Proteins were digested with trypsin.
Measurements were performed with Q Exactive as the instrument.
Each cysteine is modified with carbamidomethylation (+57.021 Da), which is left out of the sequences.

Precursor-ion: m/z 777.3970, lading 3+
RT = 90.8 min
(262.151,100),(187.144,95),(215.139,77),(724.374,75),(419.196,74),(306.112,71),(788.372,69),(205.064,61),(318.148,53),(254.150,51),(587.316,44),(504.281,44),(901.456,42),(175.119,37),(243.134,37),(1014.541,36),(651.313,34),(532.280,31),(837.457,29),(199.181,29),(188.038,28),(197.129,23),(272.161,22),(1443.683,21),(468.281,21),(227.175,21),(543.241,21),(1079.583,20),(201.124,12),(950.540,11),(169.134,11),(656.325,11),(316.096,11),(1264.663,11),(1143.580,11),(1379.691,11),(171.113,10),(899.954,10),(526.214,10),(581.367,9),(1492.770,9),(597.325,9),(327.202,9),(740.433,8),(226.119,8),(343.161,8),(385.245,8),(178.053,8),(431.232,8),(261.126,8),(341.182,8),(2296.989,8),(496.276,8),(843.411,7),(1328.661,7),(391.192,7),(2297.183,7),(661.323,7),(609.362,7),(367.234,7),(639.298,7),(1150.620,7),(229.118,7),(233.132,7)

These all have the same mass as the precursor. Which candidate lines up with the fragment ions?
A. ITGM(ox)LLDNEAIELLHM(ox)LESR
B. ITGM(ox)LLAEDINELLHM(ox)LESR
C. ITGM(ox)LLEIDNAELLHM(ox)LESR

Choose C, ITGM(ox)LLEIDNAELLHM(ox)LESR.

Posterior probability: 0.99
Annotation: 262.15 y2, 187.14 a2, 215.14 b2, 724.37 y6-CH4SO, 419.20 b4, 306.11 int(TGM(ox)), 788.37 y6, 205.06 int(GM(ox)), 318.15 int(GM(ox)L), 254.15 b3-H2O, 587.32 y5-CH4SO, 504.28 y4, 901.46 y7, 175.12 y1, 243.13 int(LE), 1014.54 y8, 651.31 y5, 532.28 b5, 837.46 y7-CH4SO, 199.18 int(LL-CO), 197.13 b2-H2O, 272.16 b3, 1443.68 y12, 468.28 b5-CH4SO, 227.18 int(LL), 1079.58 y9-CH4SO, 201.12 int(ID-CO), 950.54 y8-CH4SO, 656.33 y11-NH3^2+, 1264.66 y11-CH4SO, 1143.58 y9, 1379.69 y12-CH4SO, 899.95 y15^2+, 581.37 b6-CH4SO, 1492.77 y13-CH4SO, 343.16 int(IDN), 431.23 int(GM(ox)LL), 261.13 int(M(ox)L), 843.41 y14^2+, 1328.66 y11, 391.19 y3, 1150.62 y10-CH4SO, 229.12 int(ID), 233.13 int(M(ox)L-CO)